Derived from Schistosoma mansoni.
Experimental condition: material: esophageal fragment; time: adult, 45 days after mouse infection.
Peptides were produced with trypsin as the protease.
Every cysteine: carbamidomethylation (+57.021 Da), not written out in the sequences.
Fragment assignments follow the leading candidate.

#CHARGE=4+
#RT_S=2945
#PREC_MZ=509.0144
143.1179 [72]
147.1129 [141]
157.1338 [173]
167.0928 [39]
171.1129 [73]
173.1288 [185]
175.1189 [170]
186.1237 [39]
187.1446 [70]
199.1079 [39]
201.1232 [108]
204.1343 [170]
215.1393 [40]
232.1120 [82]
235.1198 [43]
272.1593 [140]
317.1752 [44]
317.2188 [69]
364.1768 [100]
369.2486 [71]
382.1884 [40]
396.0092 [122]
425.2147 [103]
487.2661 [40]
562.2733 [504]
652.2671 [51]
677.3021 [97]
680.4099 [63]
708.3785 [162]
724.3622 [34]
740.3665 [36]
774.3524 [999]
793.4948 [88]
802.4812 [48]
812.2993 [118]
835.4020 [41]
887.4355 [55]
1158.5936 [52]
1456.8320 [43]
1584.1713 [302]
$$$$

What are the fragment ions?
y6 (774.3524) | y4 (562.2733) | int(VT-CO) (173.1288) | y1 (175.1189) | int(TGL) (272.1593) | int(VT) (201.1232) | y3 (425.2147) | b3-H2O (364.1768) | y5 (677.3021) | int(GL) (171.1129) | int(GL-CO) (143.1179) | y7 (887.4355) | y10 (1158.5936) | b2 (235.1198) | b3 (382.1884)

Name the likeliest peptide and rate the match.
{"HPFHGVTVTGLLPDHSYR": "confident"}

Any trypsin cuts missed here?
Missed sites: 0.